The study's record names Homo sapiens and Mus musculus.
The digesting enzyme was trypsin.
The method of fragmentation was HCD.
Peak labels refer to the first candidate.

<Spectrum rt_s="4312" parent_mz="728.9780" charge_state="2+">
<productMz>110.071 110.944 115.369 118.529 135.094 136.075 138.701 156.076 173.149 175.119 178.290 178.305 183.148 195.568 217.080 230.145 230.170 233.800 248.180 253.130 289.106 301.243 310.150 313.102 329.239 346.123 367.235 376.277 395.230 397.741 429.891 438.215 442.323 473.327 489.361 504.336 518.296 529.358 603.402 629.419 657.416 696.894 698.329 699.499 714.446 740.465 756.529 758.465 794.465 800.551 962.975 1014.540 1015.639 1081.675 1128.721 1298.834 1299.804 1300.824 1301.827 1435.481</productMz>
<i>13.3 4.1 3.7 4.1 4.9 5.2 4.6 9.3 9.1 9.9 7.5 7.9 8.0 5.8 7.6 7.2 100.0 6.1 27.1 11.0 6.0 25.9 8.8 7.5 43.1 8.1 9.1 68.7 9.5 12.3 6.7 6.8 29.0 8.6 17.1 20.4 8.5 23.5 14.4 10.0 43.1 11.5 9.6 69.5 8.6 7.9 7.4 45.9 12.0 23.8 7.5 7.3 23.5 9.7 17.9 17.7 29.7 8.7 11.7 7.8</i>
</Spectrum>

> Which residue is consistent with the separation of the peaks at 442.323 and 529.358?
Gap: 87.035 | Match: serine (S) | Residue mass: 87.032

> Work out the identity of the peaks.
m/z 230.170: intact tag
m/z 301.243: a1
m/z 329.239: b1
m/z 376.277: y1
m/z 442.323: b2
m/z 489.361: y2
m/z 529.358: b3
m/z 629.419: a4
m/z 657.416: b4
m/z 699.499: y4
m/z 758.465: b5
m/z 800.551: y5
m/z 1015.639: y7
m/z 1081.675: b8
m/z 1128.721: y8

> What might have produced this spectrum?
1) (tmt)-VLSQTPLLK(tmt)	99%

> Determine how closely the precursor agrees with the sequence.
Referenced to the computed m/z of 728.9788, the error is -1.1 ppm.

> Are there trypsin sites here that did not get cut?
None present.

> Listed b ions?
b1, b2, b3, b4, b5 and b8.

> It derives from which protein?
Lysine-specific demethylase 5B (KDM5B, Q9UGL1, Homo sapiens), residues 855 to 863 (not unique: other genes encoding it, 1).